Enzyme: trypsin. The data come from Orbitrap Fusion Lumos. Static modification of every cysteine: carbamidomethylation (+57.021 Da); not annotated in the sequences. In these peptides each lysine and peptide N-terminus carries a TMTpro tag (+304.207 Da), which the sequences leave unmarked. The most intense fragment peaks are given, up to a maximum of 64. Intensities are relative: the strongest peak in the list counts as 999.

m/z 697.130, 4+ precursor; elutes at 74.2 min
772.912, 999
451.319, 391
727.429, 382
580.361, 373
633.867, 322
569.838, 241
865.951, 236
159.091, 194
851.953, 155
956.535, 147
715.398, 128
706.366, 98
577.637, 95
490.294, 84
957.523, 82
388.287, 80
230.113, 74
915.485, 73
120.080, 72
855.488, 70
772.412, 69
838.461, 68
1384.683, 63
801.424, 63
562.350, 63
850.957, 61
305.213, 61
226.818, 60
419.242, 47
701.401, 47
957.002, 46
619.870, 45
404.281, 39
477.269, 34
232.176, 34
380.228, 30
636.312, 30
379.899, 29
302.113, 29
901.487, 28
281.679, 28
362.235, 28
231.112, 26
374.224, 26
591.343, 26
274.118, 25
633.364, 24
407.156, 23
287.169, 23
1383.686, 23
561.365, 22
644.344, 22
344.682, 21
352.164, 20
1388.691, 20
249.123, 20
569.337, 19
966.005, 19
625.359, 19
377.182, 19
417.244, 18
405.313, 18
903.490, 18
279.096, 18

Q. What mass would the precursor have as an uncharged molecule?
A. It comes to 2784.491 Da, via (m/z − 1.00728) × 4.

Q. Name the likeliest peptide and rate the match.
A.
1. GQTDKQYDWVTQFEK (99%)

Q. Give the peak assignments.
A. 451.319 (y1+), 580.361 (y2+), 727.429 (y3+), 855.488 (y4+), 956.535 (y5+), 362.235 (b1+), 490.294 (b2+), 591.343 (b3+), 706.366 (b4+), 569.838 (b5++), 633.867 (b6++), 715.398 (b7++), 772.912 (b8++), 865.951 (b9++), 915.485 (b10++), 966.005 (b11++), 562.350 (y2-H2O+), 281.679 (y2-H2O++), 838.461 (y4-NH3+), 419.242 (y4-H2O++), 625.359 (b6-NH3++), 957.002 (b11-H2O++), 230.113 (int(QT)), 274.118 (int(DW-CO)), 279.096 (int(YD)), 302.113 (int(DW)), 377.182 (int(TQF)), 407.156 (int(QYD)), 561.365 (int(KQ)), 120.080 (F immonium), 159.091 (W immonium), 305.213 (intact tag)

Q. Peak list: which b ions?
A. b1, b2, b3, b4, b5, b6, b7, b8, b9, b10 and b11.

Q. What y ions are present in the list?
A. y1, y2, y3, y4 and y5.